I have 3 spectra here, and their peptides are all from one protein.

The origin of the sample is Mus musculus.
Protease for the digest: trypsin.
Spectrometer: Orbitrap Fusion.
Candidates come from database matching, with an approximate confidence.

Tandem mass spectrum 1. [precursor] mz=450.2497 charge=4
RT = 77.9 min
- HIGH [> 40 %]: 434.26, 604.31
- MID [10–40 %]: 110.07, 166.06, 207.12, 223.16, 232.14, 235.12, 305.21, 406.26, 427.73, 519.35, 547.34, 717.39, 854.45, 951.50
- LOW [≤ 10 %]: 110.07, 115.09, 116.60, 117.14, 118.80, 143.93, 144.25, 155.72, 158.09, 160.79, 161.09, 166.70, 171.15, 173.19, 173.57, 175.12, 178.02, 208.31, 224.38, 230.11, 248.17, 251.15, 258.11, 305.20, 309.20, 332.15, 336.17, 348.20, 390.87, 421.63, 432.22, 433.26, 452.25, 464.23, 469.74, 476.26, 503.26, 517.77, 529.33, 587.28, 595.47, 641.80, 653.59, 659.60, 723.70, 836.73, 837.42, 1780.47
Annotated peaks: 175.12 y1, 232.14 y2, 432.22 y4, 503.26 y5, 604.31 y6, 717.39 y7, 854.45 y8, 427.73 y8^2+, 951.50 y9, 476.26 y9^2+, 434.26 b1, 547.34 b2, 158.09 y1-NH3, 587.28 y6-NH3, 837.42 y8-NH3, 517.77 y10-H2O^2+, 529.33 b2-H2O, 406.26 a1, 519.35 a2, 207.12 int(PH-CO), 223.16 int(HI-CO), 230.11 int(GAT), 235.12 int(PH), 251.15 int(HI), 258.11 int(AEG), 336.17 int(TPH), 348.20 int(PHI), 110.07 Imm-H, 305.21 cleaved tag
Possible sequences:
1. [+304.2071]-EIAGATPHITAAEGR	confident

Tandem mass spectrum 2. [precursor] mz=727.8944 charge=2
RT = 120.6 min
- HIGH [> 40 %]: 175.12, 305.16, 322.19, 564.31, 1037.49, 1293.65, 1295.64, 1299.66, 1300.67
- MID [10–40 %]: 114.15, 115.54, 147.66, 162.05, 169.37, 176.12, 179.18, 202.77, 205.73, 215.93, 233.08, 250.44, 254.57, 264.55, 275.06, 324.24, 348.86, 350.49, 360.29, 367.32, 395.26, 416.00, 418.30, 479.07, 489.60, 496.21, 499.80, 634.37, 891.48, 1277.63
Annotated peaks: 175.12 y1, 322.19 y2, 564.31 y4, 1037.49 y8, 418.30 b1, 634.37 b3, 891.48 b5, 305.16 y2-NH3
Possible sequences:
1. [+304.2071]-LSEQELEFR	confident

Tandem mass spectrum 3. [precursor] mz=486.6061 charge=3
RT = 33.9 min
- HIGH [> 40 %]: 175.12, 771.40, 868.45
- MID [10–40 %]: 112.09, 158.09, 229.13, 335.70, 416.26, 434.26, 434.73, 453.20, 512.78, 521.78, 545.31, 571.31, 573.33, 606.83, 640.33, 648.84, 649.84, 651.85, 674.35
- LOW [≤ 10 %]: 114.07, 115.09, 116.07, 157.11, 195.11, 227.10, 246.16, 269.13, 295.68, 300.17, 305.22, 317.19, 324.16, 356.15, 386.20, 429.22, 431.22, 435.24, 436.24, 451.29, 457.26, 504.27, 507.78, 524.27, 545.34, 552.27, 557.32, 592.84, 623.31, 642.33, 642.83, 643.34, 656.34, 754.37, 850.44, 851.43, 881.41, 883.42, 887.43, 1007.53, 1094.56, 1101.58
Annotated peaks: 175.12 y1, 246.16 y2, 317.19 y3, 416.26 y4, 545.31 y5, 674.35 y6, 771.40 y7, 386.20 y7^2+, 868.45 y8, 434.73 y8^2+, 512.78 y9^2+, 434.26 b1, 295.68 b2^2+, 457.26 b5^2+, 521.78 b6^2+, 571.31 b7^2+, 606.83 b8^2+, 157.11 y1-H2O, 158.09 y1-NH3, 229.13 y2-NH3, 300.17 y3-NH3, 656.34 y6-H2O, 754.37 y7-NH3, 850.44 y8-H2O, 851.43 y8-NH3, 1007.53 y9-NH3, 504.27 y9-NH3^2+, 573.33 b2-NH3, 335.70 b3-NH3^2+, 195.11 int(PP), 227.10 int(PE), 324.16 int(PPE), 356.15 int(PEE), 453.20 int(PPEE), 552.27 int(PPEEV), 623.31 int(PPEEVA), 112.09 Imm-R-NH3, 305.22 cleaved tag
Possible sequences:
1. [+304.2071]-ERPPEEVAAR	confident

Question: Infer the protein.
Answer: MICOS complex subunit Mic60 (Immt, Q8CAQ8).

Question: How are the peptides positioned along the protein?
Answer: ERPPEEVAAR (195-204), EIAGATPHITAAEGR (315-329), LSEQELEFR (516-524).

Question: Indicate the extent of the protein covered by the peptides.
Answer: Residue count: 34 covered of 757 total (4%).